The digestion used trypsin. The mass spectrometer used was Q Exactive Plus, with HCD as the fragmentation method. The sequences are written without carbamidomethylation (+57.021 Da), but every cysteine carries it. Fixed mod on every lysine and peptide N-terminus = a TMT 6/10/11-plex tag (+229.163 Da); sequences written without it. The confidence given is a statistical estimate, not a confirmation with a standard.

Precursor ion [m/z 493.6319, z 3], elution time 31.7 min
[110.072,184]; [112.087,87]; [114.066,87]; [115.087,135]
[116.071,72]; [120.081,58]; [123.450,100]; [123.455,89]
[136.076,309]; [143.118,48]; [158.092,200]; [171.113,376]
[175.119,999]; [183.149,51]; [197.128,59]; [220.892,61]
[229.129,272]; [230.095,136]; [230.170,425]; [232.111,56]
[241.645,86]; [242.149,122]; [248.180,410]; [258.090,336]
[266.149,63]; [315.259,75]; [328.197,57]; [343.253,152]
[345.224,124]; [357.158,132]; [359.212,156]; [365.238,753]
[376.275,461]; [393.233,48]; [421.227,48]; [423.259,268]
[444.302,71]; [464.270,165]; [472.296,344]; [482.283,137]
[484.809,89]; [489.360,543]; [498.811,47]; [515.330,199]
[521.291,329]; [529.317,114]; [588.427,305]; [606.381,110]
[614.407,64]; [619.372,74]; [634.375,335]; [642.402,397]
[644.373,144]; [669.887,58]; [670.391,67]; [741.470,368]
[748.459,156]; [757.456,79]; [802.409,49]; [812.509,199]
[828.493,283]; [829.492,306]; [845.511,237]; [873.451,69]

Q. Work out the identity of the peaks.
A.
| m/z | ion |
|---|---|
| 489.360 | y2 |
| 376.275 | y1 |
| 230.170 | cleaved tag |
| 634.375 | b4 |
| 136.076 | immonium Y |
| 588.427 | y3 |
| 423.259 | y5++ |
| 845.511 | y5 |
| 748.459 | y4 |
| 343.253 | b1 |
| 357.158 | int PCV |
| 606.381 | a4 |
| 315.259 | a1 |
| 873.451 | b6-H2O |

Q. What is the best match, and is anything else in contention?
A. LGAYPCVLK
Confidence: high, 99%
Looks chimeric with: LEGLVAR [z=2] - y1 175.119, y3 345.224, b2 472.296, y5 515.330, b3 529.317, b4 642.402, y6 644.373, b5 741.470, b6 812.509